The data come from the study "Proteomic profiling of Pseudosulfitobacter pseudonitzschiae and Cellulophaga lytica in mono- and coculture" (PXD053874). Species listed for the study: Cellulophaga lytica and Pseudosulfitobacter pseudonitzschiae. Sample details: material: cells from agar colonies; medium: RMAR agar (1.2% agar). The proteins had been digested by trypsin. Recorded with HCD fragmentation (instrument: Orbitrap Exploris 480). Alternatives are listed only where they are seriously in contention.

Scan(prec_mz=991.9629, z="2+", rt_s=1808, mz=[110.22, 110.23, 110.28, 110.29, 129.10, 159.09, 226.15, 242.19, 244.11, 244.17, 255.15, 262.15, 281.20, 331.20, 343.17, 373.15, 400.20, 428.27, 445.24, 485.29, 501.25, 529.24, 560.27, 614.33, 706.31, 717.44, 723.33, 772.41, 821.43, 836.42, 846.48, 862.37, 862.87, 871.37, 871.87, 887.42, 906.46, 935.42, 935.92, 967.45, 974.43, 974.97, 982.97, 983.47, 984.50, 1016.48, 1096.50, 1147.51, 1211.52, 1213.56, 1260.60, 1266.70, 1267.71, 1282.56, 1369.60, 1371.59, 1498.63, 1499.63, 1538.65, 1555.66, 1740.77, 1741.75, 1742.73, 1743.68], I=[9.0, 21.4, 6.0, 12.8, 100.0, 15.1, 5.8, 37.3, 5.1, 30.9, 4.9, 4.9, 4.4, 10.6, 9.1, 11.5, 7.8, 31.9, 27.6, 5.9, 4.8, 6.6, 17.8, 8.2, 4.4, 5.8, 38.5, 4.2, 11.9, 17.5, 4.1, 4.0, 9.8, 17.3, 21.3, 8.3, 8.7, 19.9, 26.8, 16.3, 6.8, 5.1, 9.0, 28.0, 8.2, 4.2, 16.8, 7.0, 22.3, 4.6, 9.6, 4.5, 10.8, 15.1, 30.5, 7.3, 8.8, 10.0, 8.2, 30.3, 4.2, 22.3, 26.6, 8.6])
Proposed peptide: LKWGESADEMIYDNSPK, 0.99
Precursor mass error: +1.1 ppm
Bonds covered: 15 of 16
Protein match: Amidohydrolase (Celly_0272, F0RH69)
Protein positions: 682-698
Precursor neutral mass: 1981.911 Da
Stretches of unproven order: P16-K17
Ions assigned: 129.10 = y1-H2O, 723.33 = y6, 242.19 = b2, 428.27 = b3, 244.17 = y2, 1369.60 = y12, 1555.66 = y14, 445.24 = y4, 935.92 = y16^2+ isotope, 1211.52 = y10, 1741.75 = y15, 871.87 = y15^2+ isotope, 935.42 = y16^2+, 560.27 = y5, 836.42 = y7, 871.37 = y15^2+, 1096.50 = y9, 967.45 = y8, 159.09 = immonium W, 1282.56 = y11, 373.15 = internal WGE, 331.20 = y3, 1499.63 = y13 isotope, 862.87 = y15-NH3^2+, 1260.60 = b11, 1498.63 = y13, 887.42 = b8, 1538.65 = y14-NH3, 614.33 = b5, 1147.51 = b10, 485.29 = b4, 226.15 = y2-H2O, 244.11 = internal WG, 501.25 = internal KWGE, 706.31 = y6-NH3, 1016.48 = b9, 772.41 = b7, 862.37 = y15-H2O^2+